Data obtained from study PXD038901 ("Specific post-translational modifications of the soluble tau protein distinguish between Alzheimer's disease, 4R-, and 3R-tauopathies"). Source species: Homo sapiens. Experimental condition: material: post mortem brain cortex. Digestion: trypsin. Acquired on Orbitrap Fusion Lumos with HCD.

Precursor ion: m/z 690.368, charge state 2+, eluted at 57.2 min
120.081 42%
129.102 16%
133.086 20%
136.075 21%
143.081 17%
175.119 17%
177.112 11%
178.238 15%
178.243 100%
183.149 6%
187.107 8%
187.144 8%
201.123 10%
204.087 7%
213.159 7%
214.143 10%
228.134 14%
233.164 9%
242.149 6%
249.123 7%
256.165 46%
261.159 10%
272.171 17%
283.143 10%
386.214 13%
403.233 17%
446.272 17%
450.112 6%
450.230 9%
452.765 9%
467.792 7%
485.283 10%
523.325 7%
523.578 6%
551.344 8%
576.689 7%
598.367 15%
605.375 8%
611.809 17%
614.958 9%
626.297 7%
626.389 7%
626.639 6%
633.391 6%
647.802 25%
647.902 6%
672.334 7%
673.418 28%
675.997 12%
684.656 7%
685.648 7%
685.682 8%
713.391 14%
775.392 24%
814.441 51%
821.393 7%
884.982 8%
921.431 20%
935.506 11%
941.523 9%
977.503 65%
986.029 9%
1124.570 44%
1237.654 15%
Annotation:
immonium F: 120.081
immonium Y: 136.075
b1: 143.081
y1: 175.119
int(LV): 213.159
int(LF-28): 233.164
b2: 256.165
int(LF): 261.159
y2: 272.171
y3: 386.214
b3: 403.233
y4: 485.283
y5: 598.367
y6: 713.391
y7: 814.441
y8: 977.503
y9: 1124.570
y10: 1237.654
Possible peptides: {"(+43.01)-VLFYTDLVNPR": "85%"}
Modifications: carbamylation on the N-terminus
Calculated monoisotopic mass: 1378.7245 Da
Share of listed intensity explained: 43%
Bond coverage: 10 of 10
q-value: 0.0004
Protein's organism: Homo sapiens
Measured neutral mass: 1378.721 Da
Order not shown by the fragments: none